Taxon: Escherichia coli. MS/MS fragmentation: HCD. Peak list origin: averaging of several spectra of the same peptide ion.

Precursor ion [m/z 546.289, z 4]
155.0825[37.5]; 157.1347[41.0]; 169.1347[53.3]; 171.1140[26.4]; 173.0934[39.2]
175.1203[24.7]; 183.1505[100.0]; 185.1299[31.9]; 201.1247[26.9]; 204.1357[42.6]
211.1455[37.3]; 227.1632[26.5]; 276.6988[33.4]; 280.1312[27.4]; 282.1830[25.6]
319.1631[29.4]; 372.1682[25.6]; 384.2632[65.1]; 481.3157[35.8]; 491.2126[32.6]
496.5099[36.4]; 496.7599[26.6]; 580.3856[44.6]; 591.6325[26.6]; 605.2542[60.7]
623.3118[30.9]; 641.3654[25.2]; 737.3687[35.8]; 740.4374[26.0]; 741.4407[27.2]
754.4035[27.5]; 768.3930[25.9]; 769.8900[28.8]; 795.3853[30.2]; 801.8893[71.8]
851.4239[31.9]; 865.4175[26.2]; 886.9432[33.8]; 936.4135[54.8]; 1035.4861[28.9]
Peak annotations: y2 +GK at 204.14; y3 +D at 319.16; y5 +GD at 491.21; y6 +N at 605.25; y9 +SMI at 936.41; y10 +V at 1035.49; y15²⁺ at 801.89; y16²⁺ +V at 851.42; b2 +AL at 185.13; b4 +KA at 384.26; b5 +P at 481.32; b6 +V at 580.39; b6-NH3²⁺ at 282.18; a2 at 157.13; internal YAH at 372.17
Top candidate: ALKAPVPVYAHVSMINGDDGK, probability 99%
Modified residues: none
Formula: C97H156N26O29S
Bonds covered: 10 of 20
Protein: Glutamate--tRNA ligase (gltX, P04805)
Protein positions: 216-236
Taxon: Escherichia coli
Order taken from the database: A1-L2, K3-A4, P7-H11, S13-I15, G17-D18, G20-K21